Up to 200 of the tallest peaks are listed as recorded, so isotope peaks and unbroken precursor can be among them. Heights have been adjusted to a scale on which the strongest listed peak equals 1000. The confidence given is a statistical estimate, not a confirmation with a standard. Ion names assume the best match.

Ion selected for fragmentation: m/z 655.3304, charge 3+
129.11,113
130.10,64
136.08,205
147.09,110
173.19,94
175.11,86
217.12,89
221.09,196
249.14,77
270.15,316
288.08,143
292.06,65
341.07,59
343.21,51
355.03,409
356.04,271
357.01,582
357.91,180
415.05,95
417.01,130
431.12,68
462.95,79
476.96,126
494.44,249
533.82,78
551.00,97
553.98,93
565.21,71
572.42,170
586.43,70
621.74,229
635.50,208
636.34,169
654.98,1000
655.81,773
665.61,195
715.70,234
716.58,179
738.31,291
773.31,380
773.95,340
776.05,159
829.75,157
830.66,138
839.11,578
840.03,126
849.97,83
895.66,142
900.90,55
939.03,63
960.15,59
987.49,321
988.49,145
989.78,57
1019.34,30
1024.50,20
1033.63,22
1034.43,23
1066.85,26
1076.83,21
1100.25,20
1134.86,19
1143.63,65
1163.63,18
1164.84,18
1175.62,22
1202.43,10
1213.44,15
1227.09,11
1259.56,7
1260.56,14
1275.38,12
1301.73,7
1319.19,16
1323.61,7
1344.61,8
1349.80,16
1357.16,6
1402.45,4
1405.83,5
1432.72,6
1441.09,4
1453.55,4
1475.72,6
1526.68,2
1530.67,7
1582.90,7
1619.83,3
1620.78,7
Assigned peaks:
147.09 y1
987.49 y9
494.44 y9++
1143.63 y11
665.61 y13++
715.70 y14++
773.31 y15++
839.11 y16++
895.66 y17++
939.03 y18++
175.11 b2
288.08 b3
1530.67 b15
129.11 y1-H2O
270.15 b3-H2O
849.97 b17-H2O++
572.42 y11++ or y5-H2O
635.50 b13-H2O++ or b6
988.49 y9 isotope
Match: SSLMDTADGVPVNSRVSTK (99%)
Modifications: none
Theoretical neutral mass: 1962.9681 Da
Mass error: +0.7 ppm
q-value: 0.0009
Source protein: Disco-interacting protein 2 homolog B (Dip2b, Q3UH60)
Residues: 255-273
Taxon: Mus musculus

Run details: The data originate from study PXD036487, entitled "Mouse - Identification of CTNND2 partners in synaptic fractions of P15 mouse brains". Taxon: Mus musculus. The sample: strain: Swiss; material: brain synaptic membrane fraction; time: postnatal day 15. The digestion used trypsin. Acquisition details: instrument Orbitrap Fusion, fragmentation HCD. Fragment masses are of low resolution, good to about 0.5 m/z.